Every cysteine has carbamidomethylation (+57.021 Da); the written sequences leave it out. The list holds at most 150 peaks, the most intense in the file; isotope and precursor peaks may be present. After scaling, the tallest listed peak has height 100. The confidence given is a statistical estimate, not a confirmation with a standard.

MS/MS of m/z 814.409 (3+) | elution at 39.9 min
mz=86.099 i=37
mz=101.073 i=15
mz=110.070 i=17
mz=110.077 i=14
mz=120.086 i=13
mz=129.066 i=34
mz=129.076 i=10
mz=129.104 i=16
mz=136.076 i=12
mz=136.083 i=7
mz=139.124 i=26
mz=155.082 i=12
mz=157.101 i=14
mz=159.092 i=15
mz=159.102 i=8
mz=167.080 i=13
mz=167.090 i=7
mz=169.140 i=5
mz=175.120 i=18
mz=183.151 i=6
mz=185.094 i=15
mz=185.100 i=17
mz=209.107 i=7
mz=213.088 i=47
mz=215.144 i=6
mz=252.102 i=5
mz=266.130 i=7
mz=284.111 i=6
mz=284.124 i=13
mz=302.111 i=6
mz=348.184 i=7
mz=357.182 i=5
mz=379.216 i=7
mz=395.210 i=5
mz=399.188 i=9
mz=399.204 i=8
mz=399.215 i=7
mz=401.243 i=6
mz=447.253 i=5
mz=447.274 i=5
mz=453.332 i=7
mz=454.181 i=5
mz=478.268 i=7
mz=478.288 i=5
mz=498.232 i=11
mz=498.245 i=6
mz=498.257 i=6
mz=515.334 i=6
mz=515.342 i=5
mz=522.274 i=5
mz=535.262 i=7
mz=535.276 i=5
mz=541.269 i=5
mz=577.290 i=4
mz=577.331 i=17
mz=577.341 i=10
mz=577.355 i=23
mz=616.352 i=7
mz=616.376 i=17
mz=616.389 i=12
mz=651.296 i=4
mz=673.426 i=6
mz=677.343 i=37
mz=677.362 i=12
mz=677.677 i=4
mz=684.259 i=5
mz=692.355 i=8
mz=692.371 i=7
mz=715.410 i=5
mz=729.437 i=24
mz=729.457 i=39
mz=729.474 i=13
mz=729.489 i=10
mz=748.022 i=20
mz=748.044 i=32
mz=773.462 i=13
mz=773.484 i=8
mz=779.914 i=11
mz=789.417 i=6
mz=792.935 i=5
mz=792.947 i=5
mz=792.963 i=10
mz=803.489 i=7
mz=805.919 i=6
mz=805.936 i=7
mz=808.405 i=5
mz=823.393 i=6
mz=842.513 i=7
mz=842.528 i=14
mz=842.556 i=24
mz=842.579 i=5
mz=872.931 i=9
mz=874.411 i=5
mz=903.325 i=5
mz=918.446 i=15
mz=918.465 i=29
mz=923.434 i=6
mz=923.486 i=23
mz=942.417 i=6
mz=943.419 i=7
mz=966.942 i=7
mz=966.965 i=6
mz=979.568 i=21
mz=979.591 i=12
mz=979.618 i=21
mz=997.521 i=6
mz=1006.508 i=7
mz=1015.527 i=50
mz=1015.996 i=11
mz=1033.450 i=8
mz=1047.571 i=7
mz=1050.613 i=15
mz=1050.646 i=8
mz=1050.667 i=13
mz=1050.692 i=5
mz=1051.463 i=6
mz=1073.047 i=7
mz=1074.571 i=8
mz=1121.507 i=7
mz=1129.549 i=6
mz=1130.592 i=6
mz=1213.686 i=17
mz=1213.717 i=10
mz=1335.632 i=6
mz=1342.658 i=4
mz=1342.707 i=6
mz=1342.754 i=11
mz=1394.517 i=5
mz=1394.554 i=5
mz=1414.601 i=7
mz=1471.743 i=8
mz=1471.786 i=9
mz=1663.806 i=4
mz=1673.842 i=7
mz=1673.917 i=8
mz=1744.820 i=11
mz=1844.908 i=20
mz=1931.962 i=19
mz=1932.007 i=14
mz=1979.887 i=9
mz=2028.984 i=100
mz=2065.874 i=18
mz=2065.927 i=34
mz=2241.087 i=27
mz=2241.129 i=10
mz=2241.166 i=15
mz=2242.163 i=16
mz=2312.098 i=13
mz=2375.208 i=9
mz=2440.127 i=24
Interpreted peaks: 175.120 (y1), 515.334 (y4), 616.376 (y5), 729.457 (y6), 842.556 (y7), 979.618 (y8), 1050.646 (y9), 1213.717 (y10), 1342.754 (y11), 1471.786 (y12), 779.914 (y13^2), 1673.842 (y14), 872.931 (y15^2), 923.486 (y16^2), 1015.527 (y18^2), 1073.047 (y19^2), 748.044 (y20^3), 129.066 (b2), 1006.508 (y18-H2O^2), 101.073 (a2), 808.405 (prec-H2O^3), 284.124 (APD internal), 86.099 (immonium L/I), 110.070 (immonium H), 136.076 (immonium Y)
Likeliest peptide: GAAPDPSTADSEEYAHILTLLNR
Certainty: very likely, 90%
Modifications: none
Chemical formula: C105H165N29O38
Bond coverage: 18 of 22
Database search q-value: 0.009
Protein match: Adenosylhomocysteinase (ahcY, A0ABM9H7V4)
Precursor neutral mass: 2440.205 Da
Order not shown by the fragments: G1-A2, P6-S7, L20-N22

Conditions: organism=Streptomyces globisporus. Conditions of this sample: material: mycelium; setting: rhizosphere isolate of wild medicinal plants; medium: ISP-4 broth; time: 3 days growth; extract: intracellular proteins, tryptic digest. enzyme=trypsin. Measurements were performed with TripleTOF 5600 as the instrument.